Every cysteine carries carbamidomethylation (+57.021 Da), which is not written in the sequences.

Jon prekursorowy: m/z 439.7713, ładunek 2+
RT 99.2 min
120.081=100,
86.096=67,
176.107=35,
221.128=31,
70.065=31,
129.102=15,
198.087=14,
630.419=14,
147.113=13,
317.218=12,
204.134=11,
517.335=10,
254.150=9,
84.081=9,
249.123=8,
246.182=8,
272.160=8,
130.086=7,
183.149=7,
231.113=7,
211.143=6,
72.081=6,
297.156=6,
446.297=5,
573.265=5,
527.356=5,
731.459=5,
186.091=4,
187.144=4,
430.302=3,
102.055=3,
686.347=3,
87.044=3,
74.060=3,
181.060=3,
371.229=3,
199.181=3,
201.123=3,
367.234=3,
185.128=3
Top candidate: FTLASLVK (99%)
Mods: none
Monoisotopic mass: 877.5273 Da
Matched intensity: 66%
From protein: Bifunctional DNA-directed RNA polymerase subunit beta-beta' (rpoBC, O25806)
Location: 1022-1029
Measured neutral mass: 877.528 Da
Stretches of unproven order: F1-T2, S5-L6
Fragment ions: imm(V) at 72.08, imm(T) at 74.06, imm(K-NH3) at 84.08, imm(L/I) at 86.10, imm(F) at 120.08, y1-H2O at 129.10, y1-NH3 at 130.09, y1 at 147.11, internal LA at 185.13, internal SL at 201.12, a2 at 221.13, b2-H2O at 231.11, y2 at 246.18, b2 at 249.12, internal LAS-H2O at 254.15, internal LAS at 272.16, internal ASLV at 371.23, y4 at 446.30, y5 at 517.34, y6 at 630.42

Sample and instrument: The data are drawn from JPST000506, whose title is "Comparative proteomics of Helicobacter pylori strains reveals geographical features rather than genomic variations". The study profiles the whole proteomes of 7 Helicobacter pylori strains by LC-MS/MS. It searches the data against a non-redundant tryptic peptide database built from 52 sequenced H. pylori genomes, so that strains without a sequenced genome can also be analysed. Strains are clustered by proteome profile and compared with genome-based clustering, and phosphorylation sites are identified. Conditions of this sample: organism: Helicobacter pylori. The peptides result from digestion with trypsin.